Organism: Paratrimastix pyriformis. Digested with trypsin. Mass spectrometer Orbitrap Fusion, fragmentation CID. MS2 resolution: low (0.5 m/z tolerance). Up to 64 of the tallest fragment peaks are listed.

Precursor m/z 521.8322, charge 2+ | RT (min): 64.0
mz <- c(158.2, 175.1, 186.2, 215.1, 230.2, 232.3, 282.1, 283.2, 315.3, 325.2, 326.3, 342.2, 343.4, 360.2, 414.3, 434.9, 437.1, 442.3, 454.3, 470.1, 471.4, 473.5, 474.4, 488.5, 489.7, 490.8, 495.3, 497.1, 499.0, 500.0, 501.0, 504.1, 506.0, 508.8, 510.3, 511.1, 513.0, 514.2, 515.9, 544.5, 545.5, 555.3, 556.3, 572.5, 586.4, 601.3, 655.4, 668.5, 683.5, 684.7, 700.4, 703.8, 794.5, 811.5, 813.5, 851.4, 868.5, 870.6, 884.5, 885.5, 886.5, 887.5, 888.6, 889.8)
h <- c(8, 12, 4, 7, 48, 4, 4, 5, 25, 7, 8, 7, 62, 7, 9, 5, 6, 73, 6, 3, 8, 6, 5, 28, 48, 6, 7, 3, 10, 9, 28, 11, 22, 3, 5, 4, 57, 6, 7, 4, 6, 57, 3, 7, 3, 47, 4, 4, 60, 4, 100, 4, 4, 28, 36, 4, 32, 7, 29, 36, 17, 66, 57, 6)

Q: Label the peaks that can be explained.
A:
y1 +R	175.1
y2 +G	232.3
y3 +Q	360.2
y5 +IQ	601.3
y6 +V	700.4
b1 +[+229.1629]-L	343.4
b2 +V	442.3
b3 +I	555.3
b4 +Q	683.5
b5 +Q	811.5
b6 +G	868.5
y1-17	158.2
y2-17	215.1
b5-17	794.5
a1	315.3
a2	414.3
a4	655.4
p-18(2+)	513.0
b3 iso1	556.3

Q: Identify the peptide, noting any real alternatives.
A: [+229.1629]-LVIQQGR [99%]